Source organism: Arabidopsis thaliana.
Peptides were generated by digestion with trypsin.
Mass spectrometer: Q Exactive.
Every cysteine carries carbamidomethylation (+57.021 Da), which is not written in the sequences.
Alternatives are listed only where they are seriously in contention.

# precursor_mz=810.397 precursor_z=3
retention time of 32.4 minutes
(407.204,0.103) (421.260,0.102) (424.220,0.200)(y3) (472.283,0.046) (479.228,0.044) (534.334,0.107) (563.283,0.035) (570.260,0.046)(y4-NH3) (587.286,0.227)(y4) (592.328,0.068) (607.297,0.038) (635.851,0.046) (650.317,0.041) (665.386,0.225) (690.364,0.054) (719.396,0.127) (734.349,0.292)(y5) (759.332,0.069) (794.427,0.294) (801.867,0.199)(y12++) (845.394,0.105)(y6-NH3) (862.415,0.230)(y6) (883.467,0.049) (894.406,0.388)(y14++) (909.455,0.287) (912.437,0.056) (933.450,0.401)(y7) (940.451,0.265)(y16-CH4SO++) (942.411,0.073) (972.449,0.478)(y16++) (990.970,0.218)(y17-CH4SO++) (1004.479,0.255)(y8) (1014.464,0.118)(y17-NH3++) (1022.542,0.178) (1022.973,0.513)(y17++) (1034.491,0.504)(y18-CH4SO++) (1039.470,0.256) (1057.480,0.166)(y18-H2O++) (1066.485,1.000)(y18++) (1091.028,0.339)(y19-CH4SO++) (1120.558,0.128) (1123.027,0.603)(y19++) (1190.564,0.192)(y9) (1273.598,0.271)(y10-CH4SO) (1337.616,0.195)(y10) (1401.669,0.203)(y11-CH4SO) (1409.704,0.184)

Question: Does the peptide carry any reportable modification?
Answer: Yes. What should be reported: oxidation on M12.

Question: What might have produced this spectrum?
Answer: AIISTGVGQHQM(ox)WAAQFYNYK (prob. 99%)

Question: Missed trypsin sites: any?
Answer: Missed cleavages: none.

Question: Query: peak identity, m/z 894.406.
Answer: Peak at m/z 894.406, assigned y14++: the last 14 residues (GQHQMWAAQFYNYK), charge 2+.

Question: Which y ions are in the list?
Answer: y3, y4, y5, y6, y7, y8, y9, y10, y12, y14, y16, y17, y18 and y19.